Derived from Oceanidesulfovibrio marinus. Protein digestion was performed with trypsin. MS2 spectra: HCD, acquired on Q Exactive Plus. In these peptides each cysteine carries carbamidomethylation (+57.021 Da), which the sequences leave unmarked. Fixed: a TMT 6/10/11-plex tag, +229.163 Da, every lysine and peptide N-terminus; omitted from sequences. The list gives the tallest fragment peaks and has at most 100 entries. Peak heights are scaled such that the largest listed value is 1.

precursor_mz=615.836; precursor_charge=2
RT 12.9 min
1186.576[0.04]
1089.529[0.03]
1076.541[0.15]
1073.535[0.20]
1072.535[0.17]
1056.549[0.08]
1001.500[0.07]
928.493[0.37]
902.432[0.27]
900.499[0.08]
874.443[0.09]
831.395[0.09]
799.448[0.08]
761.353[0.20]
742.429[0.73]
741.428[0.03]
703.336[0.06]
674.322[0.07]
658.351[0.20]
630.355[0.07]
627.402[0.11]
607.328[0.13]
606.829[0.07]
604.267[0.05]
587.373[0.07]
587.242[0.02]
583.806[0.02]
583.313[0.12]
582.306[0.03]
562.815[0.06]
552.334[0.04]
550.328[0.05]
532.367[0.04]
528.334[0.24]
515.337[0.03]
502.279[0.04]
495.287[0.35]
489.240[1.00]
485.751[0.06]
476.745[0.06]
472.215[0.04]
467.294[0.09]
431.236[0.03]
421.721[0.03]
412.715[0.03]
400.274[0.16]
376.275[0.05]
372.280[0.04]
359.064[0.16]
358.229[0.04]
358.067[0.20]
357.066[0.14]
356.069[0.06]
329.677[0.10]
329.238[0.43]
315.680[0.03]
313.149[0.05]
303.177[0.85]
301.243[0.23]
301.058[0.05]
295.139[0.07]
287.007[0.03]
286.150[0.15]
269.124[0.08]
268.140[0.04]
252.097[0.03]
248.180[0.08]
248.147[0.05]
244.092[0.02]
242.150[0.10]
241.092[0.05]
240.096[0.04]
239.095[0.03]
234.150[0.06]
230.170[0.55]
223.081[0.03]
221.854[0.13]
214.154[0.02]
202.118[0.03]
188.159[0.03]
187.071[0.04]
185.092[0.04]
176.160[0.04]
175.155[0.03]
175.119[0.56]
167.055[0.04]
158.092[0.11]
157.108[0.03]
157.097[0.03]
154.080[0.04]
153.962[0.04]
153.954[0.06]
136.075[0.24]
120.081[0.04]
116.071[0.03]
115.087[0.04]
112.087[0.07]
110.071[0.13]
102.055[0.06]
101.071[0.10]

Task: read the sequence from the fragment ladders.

Precursor: m/z 615.836; charge: 2+; neutral mass: 1229.657 Da.

In the y series, reading runs from the C-terminus and begins at water plus a proton (19.018):
y1 175.119: +156.101 = R
y2 303.177: +128.058 = Q
y? 489.240: +186.063 = tentatively W, or A + D, or E + G, order unknown
y? 604.267: +115.027 = D
y? 703.336: +99.069 = V
y? 831.395: +128.059 = Q
y? 902.432: +71.037 = A
The whole peptide (MH+) lies 328.23 above the last y ion, matching V with the terminal +229.16

b series from the N-terminal end, starting value H+ (1.007):
b1 329.238: +328.231 = V with the terminal +229.16
b2 400.274: +71.036 = A
b3 528.334: +128.060 = Q
b4 627.402: +99.068 = V
b5 742.429: +115.027 = D
b6 799.448: +57.019 = G
b7 928.493: +129.045 = E
b8 1056.549: +128.056 = Q
(MH+ - H2O) less the final b ion: 156.11 = R

The match is the peptide VAQVDGEQR. Its calculated mass is 1229.657 Da.

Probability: 0.99
Peaks accounted for: 489.24 is y4; 303.18 is y2; 742.43 is b5; 175.12 is y1; 230.17 is tag ion; 329.24 is b1; 928.49 is b7; 902.43 is y8; 528.33 is b3; 301.24 is a1; 400.27 is b2; 286.15 is y2-NH3; 158.09 is y1-NH3; 627.40 is b4; 101.07 is immonium Q; 831.40 is y7; 1056.55 is b8; 900.50 is a7; 799.45 is b6; 112.09 is immonium R-NH3; 606.83 is parent-H2O 2+; 102.06 is immonium E; 703.34 is y6; 604.27 is y5; 187.07 is int GE; 472.22 is y4-NH3; 372.28 is a2; 157.11 is y1-H2O; 587.24 is y5-NH3